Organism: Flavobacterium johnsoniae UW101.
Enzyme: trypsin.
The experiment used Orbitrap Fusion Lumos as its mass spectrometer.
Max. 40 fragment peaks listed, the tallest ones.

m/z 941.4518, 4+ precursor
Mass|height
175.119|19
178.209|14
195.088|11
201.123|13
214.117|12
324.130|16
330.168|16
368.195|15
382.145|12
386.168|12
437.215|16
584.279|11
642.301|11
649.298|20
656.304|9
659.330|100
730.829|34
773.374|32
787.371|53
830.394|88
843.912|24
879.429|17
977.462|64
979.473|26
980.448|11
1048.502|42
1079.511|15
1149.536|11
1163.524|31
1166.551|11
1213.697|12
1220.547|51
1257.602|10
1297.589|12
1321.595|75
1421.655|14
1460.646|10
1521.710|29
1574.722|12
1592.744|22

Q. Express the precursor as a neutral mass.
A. With 1.00728 as the proton mass, (m/z − 1.00728) × 4 = 3761.778 Da.

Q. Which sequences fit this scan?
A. GHEIKDANDVSMYLLAEANVATVTGDAFGNPNC[Carbamidomethyl]IR
Chance of being right: 99%

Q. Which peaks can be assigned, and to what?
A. 175.119 is y1, 659.330 is y5, 330.168 is y5^2+, 773.374 is y6, 830.394 is y7, 977.462 is y8, 1048.502 is y9, 1163.524 is y10, 1220.547 is y11, 1321.595 is y12, 1521.710 is y14, 1592.744 is y15, 195.088 is b2, 324.130 is b3, 437.215 is b4, 980.448 is b9, 1079.511 is b10, 1166.551 is b11, 1297.589 is b12, 649.298 is b12^2+, 1460.646 is b13, 730.829 is b13^2+, 787.371 is b14^2+, 843.912 is b15^2+, 879.429 is b16^2+, 979.473 is b18^2+, 642.301 is y5-17, 201.123 is int(TV), 214.117 is int(NV), 382.145 is int(SMY), 386.168 is int(AEAN)